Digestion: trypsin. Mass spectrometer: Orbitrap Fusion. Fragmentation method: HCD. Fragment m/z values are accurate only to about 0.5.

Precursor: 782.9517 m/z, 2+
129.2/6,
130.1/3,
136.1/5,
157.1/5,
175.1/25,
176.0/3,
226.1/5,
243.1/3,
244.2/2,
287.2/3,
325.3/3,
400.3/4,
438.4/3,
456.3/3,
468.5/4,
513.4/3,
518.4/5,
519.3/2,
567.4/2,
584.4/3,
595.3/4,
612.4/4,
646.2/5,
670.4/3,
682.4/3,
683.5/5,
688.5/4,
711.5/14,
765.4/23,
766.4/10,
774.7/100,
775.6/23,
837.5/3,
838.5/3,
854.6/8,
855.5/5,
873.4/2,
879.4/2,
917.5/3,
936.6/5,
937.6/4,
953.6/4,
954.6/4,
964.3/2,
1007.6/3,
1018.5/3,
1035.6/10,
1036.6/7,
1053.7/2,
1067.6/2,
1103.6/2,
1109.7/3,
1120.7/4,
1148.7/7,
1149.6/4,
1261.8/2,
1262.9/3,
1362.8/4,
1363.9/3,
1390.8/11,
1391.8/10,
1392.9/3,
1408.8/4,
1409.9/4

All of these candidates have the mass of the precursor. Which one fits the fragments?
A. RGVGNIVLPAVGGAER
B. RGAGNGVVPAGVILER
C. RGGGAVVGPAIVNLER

Answer: B, RGAGNGVVPAGVILER.

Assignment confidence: 0.99
Annotation:
a1: 129.2
y1-H2O: 157.1
y1: 175.1
y2-NH3: 287.2
b4-NH3: 325.3
y3-NH3: 400.3
b5-H2O: 438.4
b5: 456.3
a7: 584.4
b7-NH3: 595.3
a8: 683.5
b8: 711.5
y8-NH3: 837.5
y8: 854.6
y8 13C: 855.5
b10: 879.4
y9: 953.6
a12: 1007.6
b12-NH3: 1018.5
b12: 1035.6
b12 13C: 1036.6
y11: 1109.7
a13: 1120.7
b13: 1148.7
b13 13C: 1149.6
b14: 1261.8
a15: 1362.8
b15: 1390.8
y15: 1408.8
y15 13C: 1409.9